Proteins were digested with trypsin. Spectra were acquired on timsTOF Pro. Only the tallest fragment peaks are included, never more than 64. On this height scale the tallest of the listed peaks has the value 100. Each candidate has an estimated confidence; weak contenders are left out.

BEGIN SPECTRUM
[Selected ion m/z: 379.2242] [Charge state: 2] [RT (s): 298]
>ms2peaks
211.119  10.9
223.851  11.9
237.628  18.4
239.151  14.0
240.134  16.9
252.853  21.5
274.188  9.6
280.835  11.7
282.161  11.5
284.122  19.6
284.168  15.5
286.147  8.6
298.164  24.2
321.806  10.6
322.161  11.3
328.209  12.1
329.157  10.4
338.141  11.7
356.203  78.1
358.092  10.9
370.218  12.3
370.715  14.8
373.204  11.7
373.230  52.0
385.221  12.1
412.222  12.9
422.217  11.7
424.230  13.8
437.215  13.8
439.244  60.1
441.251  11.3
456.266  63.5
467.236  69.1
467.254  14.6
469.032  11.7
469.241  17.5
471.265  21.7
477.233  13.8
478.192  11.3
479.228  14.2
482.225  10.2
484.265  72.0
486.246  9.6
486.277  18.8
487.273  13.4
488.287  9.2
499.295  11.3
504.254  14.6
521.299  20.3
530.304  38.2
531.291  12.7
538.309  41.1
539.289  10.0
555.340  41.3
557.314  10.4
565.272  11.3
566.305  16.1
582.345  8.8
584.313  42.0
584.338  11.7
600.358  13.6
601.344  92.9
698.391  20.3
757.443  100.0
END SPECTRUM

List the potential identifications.
RAAGQVR
Confidence in the match: 0.90

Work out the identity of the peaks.
274.188 → y2
530.304 → y5
601.344 → y6
356.203 → b4
484.265 → b5
385.221 → y3-NH3
584.313 → y6-NH3
211.119 → b2-NH3
282.161 → b3-NH3
467.236 → b5-NH3
566.305 → b6-NH3
328.209 → a4
456.266 → a5
370.218 → precursor-H2O++
370.715 → precursor-NH3++
757.443 → precursor

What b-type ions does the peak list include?
b4 and b5.